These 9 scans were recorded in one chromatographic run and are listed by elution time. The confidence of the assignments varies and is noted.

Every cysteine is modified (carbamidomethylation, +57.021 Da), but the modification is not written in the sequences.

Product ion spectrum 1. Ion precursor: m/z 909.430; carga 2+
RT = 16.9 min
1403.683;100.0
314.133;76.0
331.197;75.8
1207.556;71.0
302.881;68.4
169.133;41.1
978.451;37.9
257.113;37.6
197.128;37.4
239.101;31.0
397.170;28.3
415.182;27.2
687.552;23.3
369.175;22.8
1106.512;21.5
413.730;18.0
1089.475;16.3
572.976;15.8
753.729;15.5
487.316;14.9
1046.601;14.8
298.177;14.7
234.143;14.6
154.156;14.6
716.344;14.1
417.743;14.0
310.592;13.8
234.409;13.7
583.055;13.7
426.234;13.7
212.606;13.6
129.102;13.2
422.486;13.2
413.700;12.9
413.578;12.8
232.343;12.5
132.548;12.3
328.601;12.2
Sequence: [Acetyl]-VDGTPVTQGMETTQPSK
Posterior probability: 0.85
Not ruled out: something unlisted - 0.15
Explained peaks: y13 1403.683, b3 314.133, y3 331.197, y11 1207.556, internal-PV-CO 169.133, y9 978.451, b2 257.113, internal-PV 197.128, b2-H2O 239.101, b4-H2O 397.170, b4 415.182, y10 1106.512, y10-NH3 1089.475, internal-TPV 298.177, y2 234.143, internal-PVTQ 426.234, y1-H2O 129.102

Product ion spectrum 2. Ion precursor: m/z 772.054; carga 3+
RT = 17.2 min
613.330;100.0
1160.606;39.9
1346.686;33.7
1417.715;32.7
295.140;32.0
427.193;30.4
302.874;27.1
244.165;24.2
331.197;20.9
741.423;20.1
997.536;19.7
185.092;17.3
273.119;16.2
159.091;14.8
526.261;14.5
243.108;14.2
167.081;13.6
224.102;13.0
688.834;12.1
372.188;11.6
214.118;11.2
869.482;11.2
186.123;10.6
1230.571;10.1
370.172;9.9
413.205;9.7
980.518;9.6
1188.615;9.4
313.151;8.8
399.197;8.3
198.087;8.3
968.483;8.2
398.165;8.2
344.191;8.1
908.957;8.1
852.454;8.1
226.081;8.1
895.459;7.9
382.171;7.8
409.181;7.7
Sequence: [Delta:H(2)C(2)]-ASQNVGTNVAWYQQKPGQSPK
Posterior probability: 0.90
Explained peaks: y6 613.330, y10 1160.606, y11 1346.686, y12 1417.715, b3-H2O 295.140, b4 427.193, y2 244.165, y3 331.197, y7 741.423, y9 997.536, b2 185.092, internal-GTN 273.119, imm. W 159.091, b5 526.261, internal-QN 243.108, b2-H2O 167.081, internal-NVGT 372.188, internal-NV 214.118, y8 869.482, internal-NV-CO 186.123, internal-PGQS 370.172, y9-NH3 980.518, b3 313.151, a4 399.197, b10 968.483, y8-NH3 852.454, b4-H2O 409.181

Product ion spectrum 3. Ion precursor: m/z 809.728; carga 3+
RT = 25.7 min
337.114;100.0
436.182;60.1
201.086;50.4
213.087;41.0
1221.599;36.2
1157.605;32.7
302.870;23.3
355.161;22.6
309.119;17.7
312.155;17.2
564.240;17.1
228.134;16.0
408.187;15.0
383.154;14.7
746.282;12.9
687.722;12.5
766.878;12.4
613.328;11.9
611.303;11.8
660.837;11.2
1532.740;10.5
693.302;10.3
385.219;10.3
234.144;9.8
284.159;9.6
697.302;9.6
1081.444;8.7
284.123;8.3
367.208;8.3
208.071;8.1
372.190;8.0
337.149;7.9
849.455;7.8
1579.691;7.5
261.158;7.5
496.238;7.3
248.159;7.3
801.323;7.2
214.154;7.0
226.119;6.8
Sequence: GGAEVQIFAPDVPQM[Oxidation]HVIDHTK with a sodium ion in place of a proton (+21.982 Da) (unlocalised)
Posterior probability: 0.35
Not ruled out: something unlisted - 0.65
Explained peaks: b4 337.114, b5 436.182, internal-PD 213.087, y10 1221.599, y10-CH4SO 1157.605, a4 309.119, internal-PDV 312.155, b6 564.240, internal-VQ 228.134, a5 408.187, y13++ 766.878, y5 613.328, y10++ 611.303, y11++ 660.837, y13 1532.740, y3 385.219, internal-APD 284.123, y3-H2O 367.208, y7 849.455, internal-IF 261.158, y2 248.159, internal-PQ 226.119

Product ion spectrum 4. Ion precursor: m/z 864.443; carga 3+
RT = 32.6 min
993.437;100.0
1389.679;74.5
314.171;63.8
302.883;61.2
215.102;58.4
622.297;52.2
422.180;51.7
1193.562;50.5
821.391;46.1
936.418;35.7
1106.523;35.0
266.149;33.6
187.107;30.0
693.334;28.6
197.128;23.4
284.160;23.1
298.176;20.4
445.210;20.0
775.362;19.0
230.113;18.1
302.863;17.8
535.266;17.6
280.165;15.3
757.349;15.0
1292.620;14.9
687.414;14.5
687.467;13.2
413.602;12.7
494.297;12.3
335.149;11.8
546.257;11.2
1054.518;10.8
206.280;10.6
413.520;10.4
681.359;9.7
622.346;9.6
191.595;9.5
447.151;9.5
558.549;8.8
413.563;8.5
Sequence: DVLMTQTPLSLPVSLGDQASISCR at M+3
Posterior probability: 0.90
Explained peaks: y9 993.437, y13 1389.679, b2 215.102, y5 622.297, y3 422.180, y11 1193.562, y7 821.391, y8 936.418, y10 1106.523, internal-PVS-H2O 266.149, a2 187.107, y6 693.334, internal-PV 197.128, internal-PVS 284.160, internal-PLS 298.176, internal-TQ 230.113, y4 535.266, internal-PLS-H2O 280.165, y12 1292.620, y2 335.149

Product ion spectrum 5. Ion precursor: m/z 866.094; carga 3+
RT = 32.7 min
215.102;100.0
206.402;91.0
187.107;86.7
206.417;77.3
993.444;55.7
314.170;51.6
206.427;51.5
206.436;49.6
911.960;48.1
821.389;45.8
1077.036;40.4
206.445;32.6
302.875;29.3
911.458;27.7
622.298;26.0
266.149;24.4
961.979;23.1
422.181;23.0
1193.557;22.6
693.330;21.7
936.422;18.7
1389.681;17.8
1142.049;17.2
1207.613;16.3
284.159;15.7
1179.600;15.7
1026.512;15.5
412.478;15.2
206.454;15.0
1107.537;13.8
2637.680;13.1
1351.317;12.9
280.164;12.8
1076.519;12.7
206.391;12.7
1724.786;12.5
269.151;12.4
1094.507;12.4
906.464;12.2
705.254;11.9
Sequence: unknown

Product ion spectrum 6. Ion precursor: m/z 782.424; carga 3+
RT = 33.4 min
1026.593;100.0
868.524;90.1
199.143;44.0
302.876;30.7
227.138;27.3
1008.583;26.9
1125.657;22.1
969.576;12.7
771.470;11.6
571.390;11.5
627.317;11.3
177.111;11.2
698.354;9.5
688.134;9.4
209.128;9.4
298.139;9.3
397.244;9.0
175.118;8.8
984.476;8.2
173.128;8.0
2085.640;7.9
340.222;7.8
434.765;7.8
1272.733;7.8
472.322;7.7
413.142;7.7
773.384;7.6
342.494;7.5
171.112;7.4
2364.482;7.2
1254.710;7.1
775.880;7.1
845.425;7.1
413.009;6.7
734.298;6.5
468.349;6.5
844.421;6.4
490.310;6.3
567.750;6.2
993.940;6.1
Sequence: [Acetyl]-ALIGM[Oxidation]TAGATGAFVGTPAEVALIR
Posterior probability: 0.85
Not ruled out: something unlisted - 0.15
Explained peaks: y10 1026.593, y8 868.524, a2 199.143, b2 227.138, y10-H2O 1008.583, y11 1125.657, y9 969.576, y7 771.470, y5 571.390, b6-H2O 627.317, b7-H2O 698.354, b2-H2O 209.128, internal-PAE 298.139, b4 397.244, y1 175.118, b11-H2O 984.476, b3 340.222, y8++ 434.765, y12 1272.733, y4 472.322, b8 773.384, internal-IG 171.112, y12-H2O 1254.710, b9 844.421

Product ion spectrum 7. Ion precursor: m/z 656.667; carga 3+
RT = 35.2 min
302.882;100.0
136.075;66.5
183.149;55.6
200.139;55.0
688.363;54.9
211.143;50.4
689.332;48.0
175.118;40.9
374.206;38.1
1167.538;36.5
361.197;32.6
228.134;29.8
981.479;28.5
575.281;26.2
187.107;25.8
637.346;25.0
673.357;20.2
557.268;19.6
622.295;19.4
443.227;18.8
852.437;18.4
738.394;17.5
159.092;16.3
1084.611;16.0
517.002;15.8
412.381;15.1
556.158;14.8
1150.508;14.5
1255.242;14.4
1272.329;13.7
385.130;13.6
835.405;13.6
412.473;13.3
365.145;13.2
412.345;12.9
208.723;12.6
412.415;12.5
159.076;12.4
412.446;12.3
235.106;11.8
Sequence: [Delta:H(2)C(2)]-ALYSNILGEENTYLWR
Posterior probability: 0.90
Explained peaks: imm. Y 136.075, a2 183.149, internal-NI-CO 200.139, b6 688.363, b2 211.143, y1 175.118, b3 374.206, y9 1167.538, y2 361.197, internal-NI 228.134, y7 981.479, b5 575.281, y4 637.346, b5-H2O 557.268, b4-H2O 443.227, y6 852.437, y5 738.394, imm. W 159.092, y9-NH3 1150.508, y6-NH3 835.405, internal-YSN 365.145

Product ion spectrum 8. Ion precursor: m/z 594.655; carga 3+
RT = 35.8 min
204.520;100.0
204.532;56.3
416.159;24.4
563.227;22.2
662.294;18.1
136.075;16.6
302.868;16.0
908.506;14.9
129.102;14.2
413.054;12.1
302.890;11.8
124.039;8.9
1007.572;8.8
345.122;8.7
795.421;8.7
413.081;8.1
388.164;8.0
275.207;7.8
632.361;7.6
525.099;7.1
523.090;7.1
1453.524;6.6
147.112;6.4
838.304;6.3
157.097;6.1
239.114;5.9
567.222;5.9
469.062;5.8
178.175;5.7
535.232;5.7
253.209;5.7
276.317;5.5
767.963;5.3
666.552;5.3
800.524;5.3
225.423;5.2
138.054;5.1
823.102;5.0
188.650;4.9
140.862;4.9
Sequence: [Delta:H(2)C(2)]-GM[Oxidation]GGAFVLVLYDEIKK
Posterior probability: 0.90
Explained peaks: b5 416.159, b6 563.227, b7 662.294, imm. Y 136.075, y7 908.506, y1-H2O 129.102, y8 1007.572, b4 345.122, y6 795.421, a5 388.164, y2 275.207, y5 632.361, y1 147.112, a6 535.232

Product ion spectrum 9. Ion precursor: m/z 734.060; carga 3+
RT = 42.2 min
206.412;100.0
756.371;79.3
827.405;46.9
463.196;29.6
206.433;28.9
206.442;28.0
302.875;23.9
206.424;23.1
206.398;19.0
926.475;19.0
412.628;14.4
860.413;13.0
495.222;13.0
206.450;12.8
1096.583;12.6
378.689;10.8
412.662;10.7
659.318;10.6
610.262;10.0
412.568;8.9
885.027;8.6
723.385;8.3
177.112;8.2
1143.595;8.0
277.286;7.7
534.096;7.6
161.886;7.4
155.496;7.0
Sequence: YTIGLNESLLGIVAPFW[Dioxidation]FK
Posterior probability: 0.40
Not ruled out: something unlisted - 0.60
Explained peaks: y5 756.371, y6 827.405, internal-PFW[Dioxidation] 463.196, y7 926.475, b8-H2O 860.413, y3-NH3 495.222, y9 1096.583, y5++ 378.689, y4 659.318, internal-PFW[Dioxidation]F 610.262, b11-H2O 1143.595

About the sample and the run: Sample: Mus musculus. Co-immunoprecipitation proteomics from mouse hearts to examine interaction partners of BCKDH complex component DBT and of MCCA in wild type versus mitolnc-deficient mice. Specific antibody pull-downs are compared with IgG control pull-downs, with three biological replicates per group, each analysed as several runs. Sample conditions: genotype: wild type; treatment: IgG control pull-down. The enzyme used for digestion was trypsin. Data were collected with HCD fragmentation on Q Exactive.